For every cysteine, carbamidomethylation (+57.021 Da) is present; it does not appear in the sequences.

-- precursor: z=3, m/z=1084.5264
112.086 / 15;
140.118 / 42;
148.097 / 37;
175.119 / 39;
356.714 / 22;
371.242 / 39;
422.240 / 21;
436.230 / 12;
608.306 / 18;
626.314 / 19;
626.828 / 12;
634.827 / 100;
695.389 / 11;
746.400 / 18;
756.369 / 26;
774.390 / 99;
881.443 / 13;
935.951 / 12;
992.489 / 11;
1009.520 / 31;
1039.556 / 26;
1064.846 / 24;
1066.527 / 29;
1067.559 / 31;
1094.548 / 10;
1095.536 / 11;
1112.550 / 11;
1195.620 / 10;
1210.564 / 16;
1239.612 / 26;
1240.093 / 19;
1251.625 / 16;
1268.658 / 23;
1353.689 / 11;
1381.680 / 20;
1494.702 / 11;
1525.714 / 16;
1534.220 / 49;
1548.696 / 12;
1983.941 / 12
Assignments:
imm(R-NH3)	112.086
y1	175.119
y6^2	356.714
y3	371.242
internal PPVQ	422.240
b7^2	436.230
internal PPVQGE	608.306
y12-NH3^2	626.314
b11^2	626.828
y12^2	634.827
y6-NH3	695.389
a6	746.400
y15^2	756.369
b6	774.390
y8-NH3	881.443
y18^2	935.951
y10-NH3	1009.520
b9	1067.559
b10	1195.620
y24^2	1239.612
y12-NH3	1251.625
y12	1268.658
a12	1353.689
b12	1381.680
y15-NH3	1494.702
y29-NH3^2	1525.714
y29^2	1534.220
b18	1983.941
First choice: R[Dimethyl]PQYSNPPVQGEVMEGADNQGAGEQGRPVR (confidence 0.40)
Observed mass: 3250.557 Da

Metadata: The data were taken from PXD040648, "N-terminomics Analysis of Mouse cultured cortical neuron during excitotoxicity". The material is from Mus musculus. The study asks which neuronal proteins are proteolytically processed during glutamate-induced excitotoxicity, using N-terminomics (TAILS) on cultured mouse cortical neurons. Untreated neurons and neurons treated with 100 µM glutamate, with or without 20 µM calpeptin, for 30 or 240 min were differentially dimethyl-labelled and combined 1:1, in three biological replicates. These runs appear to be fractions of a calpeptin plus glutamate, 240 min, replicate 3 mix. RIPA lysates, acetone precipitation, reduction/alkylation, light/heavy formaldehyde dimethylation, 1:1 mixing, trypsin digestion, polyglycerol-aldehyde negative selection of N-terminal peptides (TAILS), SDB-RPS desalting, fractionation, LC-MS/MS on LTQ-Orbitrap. The protein sample was treated with trypsin for digestion. For these measurements the instrument was LTQ Orbitrap and fragmentation was done by HCD.